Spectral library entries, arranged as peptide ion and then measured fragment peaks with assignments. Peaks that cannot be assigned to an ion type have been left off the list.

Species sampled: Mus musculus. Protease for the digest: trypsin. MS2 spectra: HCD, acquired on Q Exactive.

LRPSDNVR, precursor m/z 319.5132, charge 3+
70.066 / 100 immonium P
253.165 / 77 b(2)-NH3
86.097 / 50 immonium L/I
175.118 / 44 y(1)
72.081 / 30 immonium V
270.192 / 27 b(2)
274.186 / 26 y(2)
413.711 / 24 y(7)-NH3++
388.229 / 22 y(3)
422.224 / 15 y(7)++
88.039 / 12 immonium D
112.087 / 12 immonium R-NH3
87.055 / 11 immonium N
590.289 / 11 y(5)
569.303 / 11 b(5)
371.203 / 10 y(3)-NH3
573.261 / 8 y(5)-NH3
158.092 / 8 y(1)-NH3
300.118 / 8 internal PSD
454.276 / 6 b(4)
157.108 / 6 y(1)-H2O
282.108 / 6 internal PSD-H2O
486.231 / 6 y(4)-NH3
503.257 / 6 y(4)
456.219 / 5 internal RPSD
Confidence in the match: 0.99

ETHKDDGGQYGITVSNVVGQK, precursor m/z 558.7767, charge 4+
731.402 / 100 y(7)
431.260 / 79 y(4)
332.192 / 66 y(3)
644.372 / 33 y(6)
594.749 / 27 b(11)++
301.150 / 25 internal VSN
530.330 / 23 y(5)
830.468 / 19 y(8)
931.515 / 17 y(9)
586.241 / 16 b(11)-NH3++
692.807 / 15 b(13)-H2O++
714.373 / 15 y(7)-NH3
1188.491 / 14 b(11)
258.144 / 14 y(2)-NH3
585.741 / 13 b(11)-H2O++
231.097 / 13 b(2)
204.430 / 12 b(5)+++
257.160 / 12 y(2)-H2O
950.394 / 11 b(9)-H2O
Confidence in the match: 0.99

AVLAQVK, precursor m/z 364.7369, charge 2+
72.081 / 100 immonium V
143.117 / 99 a(2)
86.097 / 92 immonium L/I
185.164 / 50 internal VL-CO
558.360 / 29 y(5)
171.112 / 26 b(2)
84.045 / 25 immonium Q-NH3
313.186 / 24 internal LAQ
445.276 / 18 y(4)
101.071 / 18 immonium Q
213.159 / 12 internal VL
246.180 / 11 y(2)
147.112 / 10 y(1)
129.102 / 10 y(1)-H2O
200.102 / 7 internal AQ
356.228 / 7 y(3)-H2O
185.128 / 7 internal LA
357.212 / 6 y(3)-NH3
84.081 / 5 immonium K-NH3
374.239 / 5 y(3)
Confidence in the match: 0.98